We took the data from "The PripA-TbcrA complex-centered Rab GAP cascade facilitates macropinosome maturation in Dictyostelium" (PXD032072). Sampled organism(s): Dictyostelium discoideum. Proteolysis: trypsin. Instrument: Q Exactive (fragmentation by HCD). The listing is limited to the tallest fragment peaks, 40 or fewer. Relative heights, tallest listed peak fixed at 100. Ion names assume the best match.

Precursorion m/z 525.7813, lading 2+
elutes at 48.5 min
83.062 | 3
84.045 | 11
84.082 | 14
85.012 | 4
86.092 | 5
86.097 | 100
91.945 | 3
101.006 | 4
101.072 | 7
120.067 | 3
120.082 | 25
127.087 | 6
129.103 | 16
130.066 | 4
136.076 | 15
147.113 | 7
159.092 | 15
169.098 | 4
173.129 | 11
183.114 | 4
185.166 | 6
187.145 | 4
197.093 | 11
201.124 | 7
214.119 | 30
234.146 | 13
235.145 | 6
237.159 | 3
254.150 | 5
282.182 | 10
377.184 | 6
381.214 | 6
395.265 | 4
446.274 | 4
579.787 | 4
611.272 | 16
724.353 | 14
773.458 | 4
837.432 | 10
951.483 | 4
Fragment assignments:
  147.113 y1
  234.146 y2
  381.214 y3
  611.272 y5
  724.353 y6
  837.432 y7
  951.483 y8
  214.119 b2
  129.103 y1-H2O
  197.093 b2-NH3
  84.082 imm(K-NH3)
  86.097 imm(L/I)
  120.082 imm(F)
Candidate: VNLLDDFSK, 0.99
Modified residues: none | Calculated mass: 1049.5393 Da | Precursor error: +8.3 ppm | Backbone bonds with an ion: 7 of 8 | Source protein: Eukaryotic translation initiation factor 3 subunit B (eif3B, Q54QW1) | Location: 111-119 | Measured neutral mass: 1049.548 Da